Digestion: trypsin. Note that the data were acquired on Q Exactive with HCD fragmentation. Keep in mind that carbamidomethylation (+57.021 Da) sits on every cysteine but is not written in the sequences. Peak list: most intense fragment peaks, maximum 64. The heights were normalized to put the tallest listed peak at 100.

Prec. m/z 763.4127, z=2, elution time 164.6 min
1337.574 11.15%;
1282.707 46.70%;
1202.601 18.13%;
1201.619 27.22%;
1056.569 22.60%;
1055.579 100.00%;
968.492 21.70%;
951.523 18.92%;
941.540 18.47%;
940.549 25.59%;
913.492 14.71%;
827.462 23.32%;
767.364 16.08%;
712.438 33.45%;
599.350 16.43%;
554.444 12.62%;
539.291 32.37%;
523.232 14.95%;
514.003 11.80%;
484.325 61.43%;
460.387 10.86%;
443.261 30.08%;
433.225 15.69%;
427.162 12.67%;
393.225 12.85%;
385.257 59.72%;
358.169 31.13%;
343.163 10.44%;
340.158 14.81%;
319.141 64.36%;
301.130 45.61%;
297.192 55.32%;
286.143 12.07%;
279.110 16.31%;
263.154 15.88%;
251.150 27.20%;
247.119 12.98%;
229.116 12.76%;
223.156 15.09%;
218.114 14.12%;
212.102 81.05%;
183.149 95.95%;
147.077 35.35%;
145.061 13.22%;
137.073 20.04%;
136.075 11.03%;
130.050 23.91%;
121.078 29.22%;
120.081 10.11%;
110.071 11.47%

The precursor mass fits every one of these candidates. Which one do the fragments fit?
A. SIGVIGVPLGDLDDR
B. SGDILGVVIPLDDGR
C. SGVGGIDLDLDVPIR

Answer: C
Matching b and y ions: 0 for A, 1 for B and 10 for C.

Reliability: 0.99
Fragment assignments: b2+ (145.06), GID internal (286.14), b5-H2O+ (340.16), GGID internal (343.16), b5+ (358.17), y3+ (385.26), y4+ (484.33), y5+ (599.35), y6+ (712.44), y7+ (827.46), y8+ (940.55), y9+ (1055.58), y12+ (1282.71)